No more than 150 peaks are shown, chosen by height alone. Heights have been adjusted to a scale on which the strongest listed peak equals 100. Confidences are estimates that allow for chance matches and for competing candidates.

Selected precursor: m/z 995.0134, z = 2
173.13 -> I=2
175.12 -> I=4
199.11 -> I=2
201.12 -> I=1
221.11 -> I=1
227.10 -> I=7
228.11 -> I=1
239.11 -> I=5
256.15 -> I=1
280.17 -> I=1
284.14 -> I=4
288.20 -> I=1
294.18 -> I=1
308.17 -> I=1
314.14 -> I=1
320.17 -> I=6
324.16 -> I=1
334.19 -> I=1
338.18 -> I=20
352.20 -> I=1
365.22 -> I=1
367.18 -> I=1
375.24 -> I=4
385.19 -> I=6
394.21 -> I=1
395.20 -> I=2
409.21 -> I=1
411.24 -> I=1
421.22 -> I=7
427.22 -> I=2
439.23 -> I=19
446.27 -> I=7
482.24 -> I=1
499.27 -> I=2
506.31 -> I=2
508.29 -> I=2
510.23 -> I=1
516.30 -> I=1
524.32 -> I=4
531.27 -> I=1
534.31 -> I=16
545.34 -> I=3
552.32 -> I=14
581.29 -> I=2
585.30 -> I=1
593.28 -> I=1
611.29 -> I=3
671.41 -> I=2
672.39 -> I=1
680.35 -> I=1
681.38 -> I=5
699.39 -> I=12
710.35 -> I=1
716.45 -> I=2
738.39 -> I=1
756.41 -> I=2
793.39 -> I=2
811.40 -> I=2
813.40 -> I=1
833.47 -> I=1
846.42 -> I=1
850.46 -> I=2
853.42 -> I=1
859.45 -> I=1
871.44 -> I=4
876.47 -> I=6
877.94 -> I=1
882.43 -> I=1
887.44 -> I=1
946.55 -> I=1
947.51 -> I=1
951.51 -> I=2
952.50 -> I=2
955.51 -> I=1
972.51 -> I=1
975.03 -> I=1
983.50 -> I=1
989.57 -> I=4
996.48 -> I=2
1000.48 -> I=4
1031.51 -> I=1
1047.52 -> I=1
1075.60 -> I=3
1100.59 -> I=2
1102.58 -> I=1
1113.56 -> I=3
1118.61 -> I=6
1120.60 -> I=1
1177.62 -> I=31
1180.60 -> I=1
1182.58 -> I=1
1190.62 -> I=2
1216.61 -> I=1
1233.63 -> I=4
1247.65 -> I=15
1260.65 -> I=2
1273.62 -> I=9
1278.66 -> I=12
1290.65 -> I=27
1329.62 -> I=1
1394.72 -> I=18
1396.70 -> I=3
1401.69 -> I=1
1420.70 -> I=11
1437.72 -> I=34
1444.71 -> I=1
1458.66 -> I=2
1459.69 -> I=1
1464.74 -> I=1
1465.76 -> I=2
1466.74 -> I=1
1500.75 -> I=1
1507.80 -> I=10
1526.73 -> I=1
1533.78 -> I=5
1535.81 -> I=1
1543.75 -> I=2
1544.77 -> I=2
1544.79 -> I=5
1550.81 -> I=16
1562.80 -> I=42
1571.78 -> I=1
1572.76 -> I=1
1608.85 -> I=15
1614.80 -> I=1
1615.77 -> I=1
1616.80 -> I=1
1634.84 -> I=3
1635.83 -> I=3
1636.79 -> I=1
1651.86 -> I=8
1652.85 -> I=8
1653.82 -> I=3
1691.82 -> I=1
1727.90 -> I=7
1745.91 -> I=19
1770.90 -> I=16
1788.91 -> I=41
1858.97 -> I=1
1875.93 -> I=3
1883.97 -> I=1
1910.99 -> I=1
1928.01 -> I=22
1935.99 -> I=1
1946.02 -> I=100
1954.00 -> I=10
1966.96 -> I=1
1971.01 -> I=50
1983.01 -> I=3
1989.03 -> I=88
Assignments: y(1) = 175.12, y(2) = 288.20, y(3) = 375.24, y(4) = 446.27, y(5) = 545.34, y(6) = 716.45, y(7) = 876.47, y(8) = 989.57, y(9) = 1118.61, y(10) = 1233.63, y(11) = 1290.65, y(12) = 1437.72, y(13) = 1550.81, y(14) = 1651.86, y(15) = 1788.91, y(16)²⁺ = 951.51, b(2) = 201.12, b(3) = 338.18, b(4) = 439.23, b(5) = 552.32, b(6) = 699.39, b(7) = 756.41, b(8) = 871.44, b(9) = 1000.48, b(10) = 1113.56, b(13) = 1543.75, b(14) = 1614.80, y(7)-NH3 = 859.45, y(9)-H2O = 1100.59, y(10)-NH3 = 1216.61, y(11)-NH3 = 1273.62, y(12)-NH3 = 1420.70, y(12)-H2O²⁺ = 710.35, y(13)-NH3 = 1533.78, y(14)-NH3 = 1634.84, y(15)-H2O = 1770.90, b(3)-H2O = 320.17, b(4)-H2O = 421.22, b(5)-H2O = 534.31, b(6)-H2O = 681.38, b(7)-H2O = 738.39, b(8)-H2O = 853.42, b(8)-H2O²⁺ = 427.22, b(13)-NH3 = 1526.73, a(2) = 173.13, a(4) = 411.24, a(5) = 524.32, precursor = 1989.03, internal-LHT-H2O = 334.19, internal-LHT = 352.20, internal-HTLF = 499.27, y(14)-NH3 iso1 = 1635.83, y(14) iso1 = 1652.85
Possible identities:
* SLHTLFGDELC(+57.02)K(+43.01)VASLR, 85%
Modifications: carbamidomethylation on C11 and carbamylation on K12
Elemental formula: C86H141N25O27S
Mass error: -1.4 ppm
Bonds covered: 16 of 16
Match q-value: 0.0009
Stretches of unproven order: none

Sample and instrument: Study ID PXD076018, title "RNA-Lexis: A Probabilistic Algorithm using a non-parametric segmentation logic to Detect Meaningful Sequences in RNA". The sample was obtained from Homo sapiens. The protease used was trypsin. MS instrument: Orbitrap Exploris 480. These are deconvoluted peaks, so an ion of higher charge, the precursor included, can appear at its 1+ m/z.